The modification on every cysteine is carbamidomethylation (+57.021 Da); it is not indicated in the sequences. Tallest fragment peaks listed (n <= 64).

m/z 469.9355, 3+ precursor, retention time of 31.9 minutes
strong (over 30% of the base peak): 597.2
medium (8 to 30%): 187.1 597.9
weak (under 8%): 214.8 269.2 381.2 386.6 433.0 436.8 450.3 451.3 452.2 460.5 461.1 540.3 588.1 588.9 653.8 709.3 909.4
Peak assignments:
y8	909.4
y10²⁺	540.3
y11²⁺	597.2
a2	187.1
First choice: TINGLDFIGKTTK [0.90]
Mods: none
Chemical formula: C63H106N16O20
Monoisotopic mass: 1406.7769 Da
Precursor error: +5.5 ppm
Explained intensity: 68%
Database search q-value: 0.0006
Observed mass: 1406.785 Da

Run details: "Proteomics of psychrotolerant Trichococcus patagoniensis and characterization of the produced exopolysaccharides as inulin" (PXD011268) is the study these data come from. Species of origin: Trichococcus patagoniensis. Proteolysis was carried out with trypsin. Fragmentation by CID; spectra measured on LTQ Orbitrap. Low-resolution MS/MS; allow 0.5 m/z on fragment masses.